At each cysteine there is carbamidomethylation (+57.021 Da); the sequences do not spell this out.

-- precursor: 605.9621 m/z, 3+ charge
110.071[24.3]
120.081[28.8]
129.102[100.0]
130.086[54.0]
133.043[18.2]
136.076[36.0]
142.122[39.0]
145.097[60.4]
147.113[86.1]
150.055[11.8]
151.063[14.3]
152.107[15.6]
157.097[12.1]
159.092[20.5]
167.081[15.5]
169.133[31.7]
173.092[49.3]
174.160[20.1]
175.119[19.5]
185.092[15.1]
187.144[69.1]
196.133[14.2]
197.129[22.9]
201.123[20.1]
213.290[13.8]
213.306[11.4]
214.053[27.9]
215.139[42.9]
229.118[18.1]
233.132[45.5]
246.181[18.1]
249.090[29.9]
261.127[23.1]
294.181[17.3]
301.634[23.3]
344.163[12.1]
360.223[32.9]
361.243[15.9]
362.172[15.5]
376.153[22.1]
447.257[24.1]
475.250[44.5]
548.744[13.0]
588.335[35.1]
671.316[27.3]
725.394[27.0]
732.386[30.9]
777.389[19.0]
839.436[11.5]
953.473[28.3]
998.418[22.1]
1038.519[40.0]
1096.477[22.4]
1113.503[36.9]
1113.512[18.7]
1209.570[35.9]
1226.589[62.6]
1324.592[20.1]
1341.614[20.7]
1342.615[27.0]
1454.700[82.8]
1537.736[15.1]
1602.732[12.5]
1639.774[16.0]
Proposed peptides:
1. LTM[Oxidation]LDLCNNHIDNVK (confidence 0.99)
Mods: oxidation on M3; Chemical formula: C75H126N22O26S2; Monoisotopic mass: 1814.8655 Da; Explained intensity: 62%; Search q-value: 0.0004; Order not shown by the fragments: L1-T2
Labelled peaks: {"y1-H2O": 129.102, "y1": 147.113, "y12": 1454.700, "a2": 187.144, "y10": 1226.589, "y1-NH3": 130.086, "int(M[Oxidation]L-CO)": 233.132, "b4": 475.250, "b2": 215.139, "y10-NH3": 1209.570, "y5": 588.335, "y3": 360.223, "int(TM[Oxidation])": 249.090, "y8": 953.473, "b11²⁺": 671.316, "y6": 725.394, "b11 M+1": 1342.615, "immonium H": 110.071, "int(M[Oxidation]L)": 261.127, "b2-H2O": 197.129, "y9-NH3": 1096.477, "int(M[Oxidation]LD)": 376.153, "b11": 1341.614, "int(LD-CO)": 201.123, "b11-NH3": 1324.592, "y9": 1113.512, "immonium C(cam)": 133.043, "int(LD)": 229.118, "y2": 246.181, "b3": 362.172, "y13-CH4SO": 1537.736, "y9-NH3²⁺": 548.744, "b3-H2O": 344.163, "y7": 839.436}

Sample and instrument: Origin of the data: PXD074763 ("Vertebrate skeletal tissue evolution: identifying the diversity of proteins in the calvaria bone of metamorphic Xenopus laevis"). In terms of species, the sample is from Xenopus laevis. Conditions of this sample: material: calvaria bone (frontoparietal); time: stage NF60 (metamorphic tadpole). Protease: trypsin. The experiment used Q Exactive HF-X as its mass spectrometer. These are deconvoluted peaks, so an ion of higher charge, the precursor included, can appear at its 1+ m/z.